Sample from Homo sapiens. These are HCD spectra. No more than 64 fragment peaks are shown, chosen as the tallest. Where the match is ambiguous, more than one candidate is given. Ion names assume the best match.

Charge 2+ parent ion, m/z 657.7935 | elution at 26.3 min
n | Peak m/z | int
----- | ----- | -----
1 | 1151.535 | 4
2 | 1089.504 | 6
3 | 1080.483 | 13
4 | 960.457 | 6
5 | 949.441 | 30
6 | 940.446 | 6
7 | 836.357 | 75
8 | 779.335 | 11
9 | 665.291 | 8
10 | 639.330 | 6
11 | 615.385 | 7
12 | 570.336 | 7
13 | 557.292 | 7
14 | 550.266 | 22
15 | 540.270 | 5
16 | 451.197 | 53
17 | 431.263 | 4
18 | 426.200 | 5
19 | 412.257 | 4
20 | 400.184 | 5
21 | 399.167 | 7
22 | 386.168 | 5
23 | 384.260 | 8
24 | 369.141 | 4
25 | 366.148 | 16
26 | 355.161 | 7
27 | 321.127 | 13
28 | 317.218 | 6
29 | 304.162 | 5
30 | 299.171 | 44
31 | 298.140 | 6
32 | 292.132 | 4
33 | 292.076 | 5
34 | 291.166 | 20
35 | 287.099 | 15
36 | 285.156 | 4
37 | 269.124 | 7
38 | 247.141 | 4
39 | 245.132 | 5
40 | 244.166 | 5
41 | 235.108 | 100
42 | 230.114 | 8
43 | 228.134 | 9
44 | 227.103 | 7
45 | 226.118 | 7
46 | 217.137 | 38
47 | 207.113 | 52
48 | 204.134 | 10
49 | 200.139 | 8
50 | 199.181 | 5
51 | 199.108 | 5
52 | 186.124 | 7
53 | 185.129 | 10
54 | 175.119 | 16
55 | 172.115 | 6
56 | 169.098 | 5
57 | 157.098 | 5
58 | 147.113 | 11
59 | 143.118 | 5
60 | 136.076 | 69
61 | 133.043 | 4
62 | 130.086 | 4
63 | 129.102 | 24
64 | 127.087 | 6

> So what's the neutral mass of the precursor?
From (m/z − 1.00728) × 2 we get 1313.572 Da.

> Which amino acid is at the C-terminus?
It is lysine (K).

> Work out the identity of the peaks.
235.108,b(2)
836.357,y(8)
136.076,Y immonium
451.197,y(4)
207.113,a(2)
217.137,internal MI-28
949.441,y(9)
129.102,y(1)-18
550.266,y(5)
291.166,y(3)
366.148,b(3)
287.099,internal GND
1080.483,y(10)
147.113,y(1)
779.335,y(7)
204.134,y(2)
665.291,y(6)
186.124,y(2)-18
400.184,internal IGND
245.132,internal MI
386.168,internal GNDV
285.156,internal IGN
130.086,y(1)-17
133.043,C(cam) immonium

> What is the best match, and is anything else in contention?
YAMIGNDVC[+57.0215]SGK
Conf.: almost certain

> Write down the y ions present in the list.
y1, y2, y3, y4, y5, y6, y7, y8, y9 and y10.

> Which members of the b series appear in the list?
b2 and b3.

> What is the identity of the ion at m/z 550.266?
At m/z 550.266 the ion is y(5), which denotes the last 5 residues (VCSGK), charge 1+.